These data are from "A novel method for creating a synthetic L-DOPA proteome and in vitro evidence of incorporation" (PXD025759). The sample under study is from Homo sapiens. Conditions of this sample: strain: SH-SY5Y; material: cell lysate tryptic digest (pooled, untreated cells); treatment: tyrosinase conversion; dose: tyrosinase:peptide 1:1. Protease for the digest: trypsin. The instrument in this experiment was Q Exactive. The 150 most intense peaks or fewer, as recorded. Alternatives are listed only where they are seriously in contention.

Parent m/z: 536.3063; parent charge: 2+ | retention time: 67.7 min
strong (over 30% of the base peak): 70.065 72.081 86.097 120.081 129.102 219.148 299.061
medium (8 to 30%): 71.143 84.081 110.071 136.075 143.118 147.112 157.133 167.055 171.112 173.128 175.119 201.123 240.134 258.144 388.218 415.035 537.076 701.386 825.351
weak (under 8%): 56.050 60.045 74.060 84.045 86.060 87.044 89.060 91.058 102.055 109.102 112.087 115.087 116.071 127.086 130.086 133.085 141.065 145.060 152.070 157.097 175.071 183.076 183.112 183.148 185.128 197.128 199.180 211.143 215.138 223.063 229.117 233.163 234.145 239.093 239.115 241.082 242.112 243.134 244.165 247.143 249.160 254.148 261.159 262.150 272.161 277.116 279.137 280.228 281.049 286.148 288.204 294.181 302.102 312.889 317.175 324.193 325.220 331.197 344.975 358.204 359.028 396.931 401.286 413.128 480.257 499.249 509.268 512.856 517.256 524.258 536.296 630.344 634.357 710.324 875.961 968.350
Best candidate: GLSLAIEGPSK, very high
Formula: C47H82N12O16 | Mass error: +0.8 ppm | Bonds covered: 9 of 10 | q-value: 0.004 | Neutral mass: 1070.598 Da
What each peak is: 60.05 is Imm-S | 70.07 is Imm-P | 84.05 is Imm-E-H2O | 84.08 is Imm-K-NH3 | 86.10 is Imm-L/I | 102.06 is Imm-E | 129.10 is y1-H2O | 130.09 is y1-NH3 | 143.12 is a2 | 147.11 is y1 | 171.11 is b2 | 234.15 is y2 | 240.13 is b3-H2O | 242.11 is int GPS | 254.15 is int SLA-H2O | 258.14 is b3 | 272.16 is int SLA | 331.20 is y3 | 388.22 is y4 | 499.25 is y5-H2O | 517.26 is y5 | 630.34 is y6 | 701.39 is y7